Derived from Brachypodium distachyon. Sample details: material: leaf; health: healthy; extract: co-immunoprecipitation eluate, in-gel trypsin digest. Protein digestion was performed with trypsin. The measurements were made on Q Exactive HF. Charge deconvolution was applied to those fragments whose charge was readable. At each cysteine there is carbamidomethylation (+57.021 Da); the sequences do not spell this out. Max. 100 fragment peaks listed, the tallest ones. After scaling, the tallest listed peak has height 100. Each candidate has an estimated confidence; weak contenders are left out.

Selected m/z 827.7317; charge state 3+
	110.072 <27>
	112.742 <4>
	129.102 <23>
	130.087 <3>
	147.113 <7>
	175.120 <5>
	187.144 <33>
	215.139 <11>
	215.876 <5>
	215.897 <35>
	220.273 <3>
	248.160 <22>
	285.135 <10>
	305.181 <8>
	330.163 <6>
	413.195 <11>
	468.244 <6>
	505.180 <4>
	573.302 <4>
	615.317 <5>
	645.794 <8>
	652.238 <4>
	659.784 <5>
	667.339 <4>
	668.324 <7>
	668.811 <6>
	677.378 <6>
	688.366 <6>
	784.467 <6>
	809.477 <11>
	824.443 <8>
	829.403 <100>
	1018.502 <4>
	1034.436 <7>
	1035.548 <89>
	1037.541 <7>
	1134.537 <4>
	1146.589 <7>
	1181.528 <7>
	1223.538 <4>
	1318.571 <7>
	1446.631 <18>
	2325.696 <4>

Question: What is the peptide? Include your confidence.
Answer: {"TLDTVHHDDFHQPNFGTASITK": "99%"}

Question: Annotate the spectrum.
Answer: 110.072 immonium H | 129.102 y1-H2O | 130.087 y1-NH3 | 147.113 y1 | 187.144 a2 | 215.139 b2 | 248.160 y2 | 285.135 internal FH | 330.163 b3 | 413.195 b4-H2O | 573.302 y11-H2O^2 | 659.784 b11^2 | 667.339 b6 | 677.378 y7 | 824.443 y8 | 1018.502 y10-NH3 | 1034.436 b9 | 1035.548 y10 | 1146.589 y11-NH3 | 1181.528 b10 | 1318.571 b11 | 1446.631 b12